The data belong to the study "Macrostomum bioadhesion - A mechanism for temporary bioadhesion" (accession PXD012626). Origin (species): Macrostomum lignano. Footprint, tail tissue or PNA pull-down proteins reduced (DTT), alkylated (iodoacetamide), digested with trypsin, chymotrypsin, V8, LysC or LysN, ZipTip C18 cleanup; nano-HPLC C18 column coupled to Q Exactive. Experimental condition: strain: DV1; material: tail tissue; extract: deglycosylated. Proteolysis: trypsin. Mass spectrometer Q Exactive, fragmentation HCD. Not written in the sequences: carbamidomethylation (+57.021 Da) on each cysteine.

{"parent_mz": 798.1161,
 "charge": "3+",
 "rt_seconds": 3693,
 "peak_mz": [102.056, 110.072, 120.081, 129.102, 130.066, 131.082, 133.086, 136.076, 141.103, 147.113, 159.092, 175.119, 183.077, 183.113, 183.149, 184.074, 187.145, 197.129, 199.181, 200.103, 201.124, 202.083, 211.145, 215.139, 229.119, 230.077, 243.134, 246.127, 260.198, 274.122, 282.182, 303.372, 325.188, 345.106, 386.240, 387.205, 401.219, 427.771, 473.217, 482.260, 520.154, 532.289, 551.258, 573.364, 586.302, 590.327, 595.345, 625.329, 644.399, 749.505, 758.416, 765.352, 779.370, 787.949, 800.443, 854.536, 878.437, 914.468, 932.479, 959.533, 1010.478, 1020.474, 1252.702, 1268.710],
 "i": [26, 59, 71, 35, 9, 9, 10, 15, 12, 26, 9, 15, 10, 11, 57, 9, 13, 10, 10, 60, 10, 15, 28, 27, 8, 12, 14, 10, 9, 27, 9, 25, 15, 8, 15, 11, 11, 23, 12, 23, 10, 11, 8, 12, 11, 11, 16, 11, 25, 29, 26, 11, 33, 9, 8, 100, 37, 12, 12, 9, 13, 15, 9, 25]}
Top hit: AQLCILTNPINSNVPLAAEILK (confidence 99%)
Modifications: only the fixed ones | Molecular formula: C106H182N28O32S | Error: +2.9 ppm | Matched intensity: 36% | Cleavages seen: 9 of 21 | Order not fixed by the main ion series: A1-Q2, L3-C4, L6-V14, P15-L16, A18-E19
Assignments: 102.056 (imm E) | 129.102 (y_1-H2O) | 147.113 (y_1) | 183.077 (b_2-NH3) | 187.145 (y_3++) | 200.103 (b_2) | 260.198 (y_2) | 282.182 (int. PLA) | 325.188 (int. NPI) | 387.205 (int. LCI) | 427.771 (y_8++) | 473.217 (b_4) | 482.260 (int. PLAAE) | 573.364 (y_5) | 586.302 (b_5) | 595.345 (int. PLAAEI) | 625.329 (int. PINSNV) | 644.399 (y_6) | 787.949 (y_15-H2O++) | 854.536 (y_8)